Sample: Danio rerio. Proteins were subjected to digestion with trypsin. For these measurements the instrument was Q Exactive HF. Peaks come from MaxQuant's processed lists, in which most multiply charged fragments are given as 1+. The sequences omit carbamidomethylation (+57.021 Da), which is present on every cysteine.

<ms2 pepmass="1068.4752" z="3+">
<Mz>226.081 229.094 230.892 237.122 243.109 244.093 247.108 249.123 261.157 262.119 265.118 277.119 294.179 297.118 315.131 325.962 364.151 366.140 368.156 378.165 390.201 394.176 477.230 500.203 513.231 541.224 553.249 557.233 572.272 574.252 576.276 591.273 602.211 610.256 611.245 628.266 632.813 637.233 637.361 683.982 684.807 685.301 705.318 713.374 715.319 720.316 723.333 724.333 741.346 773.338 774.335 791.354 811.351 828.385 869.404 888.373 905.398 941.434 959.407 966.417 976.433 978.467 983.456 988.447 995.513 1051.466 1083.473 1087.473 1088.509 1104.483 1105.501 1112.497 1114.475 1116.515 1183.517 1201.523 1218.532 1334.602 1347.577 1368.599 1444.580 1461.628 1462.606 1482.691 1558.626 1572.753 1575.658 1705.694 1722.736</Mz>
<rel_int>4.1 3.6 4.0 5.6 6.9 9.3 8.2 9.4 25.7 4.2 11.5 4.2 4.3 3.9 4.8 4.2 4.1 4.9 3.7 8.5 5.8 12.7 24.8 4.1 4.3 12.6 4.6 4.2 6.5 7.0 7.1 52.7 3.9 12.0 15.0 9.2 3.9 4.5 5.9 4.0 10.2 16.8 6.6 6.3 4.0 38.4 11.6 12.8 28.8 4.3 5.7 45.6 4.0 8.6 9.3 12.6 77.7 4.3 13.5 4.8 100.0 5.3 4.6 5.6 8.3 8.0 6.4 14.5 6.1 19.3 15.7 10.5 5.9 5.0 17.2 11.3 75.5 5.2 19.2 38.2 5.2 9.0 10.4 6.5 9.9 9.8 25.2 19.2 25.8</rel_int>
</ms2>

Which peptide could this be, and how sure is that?
YTFESIQNEANALFNNENQANAENSENK
Certainty: 0.99

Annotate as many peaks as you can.
261.157 y2, 390.201 y3, 477.230 y4, 591.273 y5, 720.316 y6, 791.354 y7, 905.398 y8, 976.433 y9, 1104.483 y10, 1218.532 y11, 1347.577 y12, 1461.628 y13, 1575.658 y14, 1722.736 y15, 265.118 b2, 541.224 b4, 628.266 b5, 741.346 b6, 869.404 b7, 983.456 b8, 1112.497 b9, 1183.517 b10, 1368.599 b12, 574.252 y5-NH3, 773.338 y7-H2O, 774.335 y7-NH3, 888.373 y8-NH3, 959.407 y9-NH3, 1087.473 y10-NH3, 1201.523 y11-NH3, 1444.580 y13-NH3, 1558.626 y14-NH3, 1705.694 y15-NH3, 247.108 b2-H2O, 394.176 b3-H2O, 610.256 b5-H2O, 723.333 b6-H2O, 966.417 b8-NH3, 237.122 a2, 513.231 a4, 226.081 int NE-H2O, 229.094 int NN, 243.109 int QN, 244.093 int NE, 249.123 int TF, 262.119 int FN, 277.119 int FE, 297.118 int NEA-H2O, 315.131 int NEA, 364.151 int FES, 378.165 int TFE

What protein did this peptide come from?
Myozenin-2b isoform X1 (myoz2b, A0AC58HES0), residues 70 to 97.

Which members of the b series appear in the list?
b2, b4, b5, b6, b7, b8, b9, b10 and b12.

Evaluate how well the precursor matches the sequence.
m/z (calc) = 1068.4765; error = -1.2 ppm.